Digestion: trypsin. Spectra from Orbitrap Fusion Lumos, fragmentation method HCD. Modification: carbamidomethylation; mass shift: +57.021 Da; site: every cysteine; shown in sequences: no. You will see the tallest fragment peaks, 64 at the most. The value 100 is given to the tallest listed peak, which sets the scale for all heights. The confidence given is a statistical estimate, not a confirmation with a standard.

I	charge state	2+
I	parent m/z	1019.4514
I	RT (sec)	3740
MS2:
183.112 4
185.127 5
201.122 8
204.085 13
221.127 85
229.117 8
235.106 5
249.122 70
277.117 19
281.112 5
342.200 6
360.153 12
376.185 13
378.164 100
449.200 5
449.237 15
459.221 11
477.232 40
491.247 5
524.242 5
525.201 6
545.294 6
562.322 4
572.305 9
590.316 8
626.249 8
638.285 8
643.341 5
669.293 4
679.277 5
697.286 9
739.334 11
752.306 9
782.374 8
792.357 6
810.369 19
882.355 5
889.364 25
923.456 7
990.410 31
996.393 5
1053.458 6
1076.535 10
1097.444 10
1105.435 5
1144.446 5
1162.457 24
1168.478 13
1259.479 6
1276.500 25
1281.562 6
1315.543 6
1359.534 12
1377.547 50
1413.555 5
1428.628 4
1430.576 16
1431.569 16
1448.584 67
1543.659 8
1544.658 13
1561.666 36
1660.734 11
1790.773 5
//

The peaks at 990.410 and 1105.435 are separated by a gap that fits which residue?
Gap 115.025: aspartate (D), residue mass 115.027.

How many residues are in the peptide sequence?
It has 19 residues.

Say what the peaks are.
281.11  y2
752.31  y7
889.36  y8
990.41  y9
1105.44  y10
1162.46  y11
1276.50  y12
1377.55  y13
1448.58  y14
1561.67  y15
1660.73  y16
249.12  b2
378.16  b3
477.23  b4
590.32  b5
1144.45  y11-H2O
1259.48  y12-NH3
1359.53  y13-H2O
1430.58  y14-H2O
1431.57  y14-NH3
1543.66  y15-H2O
360.15  b3-H2O
459.22  b4-H2O
572.31  b5-H2O
643.34  b6-H2O
221.13  a2
449.24  a4
562.32  a5
185.13  internal LA
201.12  internal EV-CO
229.12  internal EV
277.12  internal FE
342.20  internal EVL
376.19  internal FEV
1544.66  y15-H2O M+1

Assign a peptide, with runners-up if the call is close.
TFEVLATNGDTHLGGEDFD
Posterior probability: 0.99

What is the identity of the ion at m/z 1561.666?
m/z 1561.666 is y15: the last 15 residues (LATNGDTHLGGEDFD), charge 1+.

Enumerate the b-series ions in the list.
b2, b3, b4 and b5.

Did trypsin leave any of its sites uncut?
There are none.

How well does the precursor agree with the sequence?
The m/z should be 1019.4554 in theory, so the error is -4.0 ppm.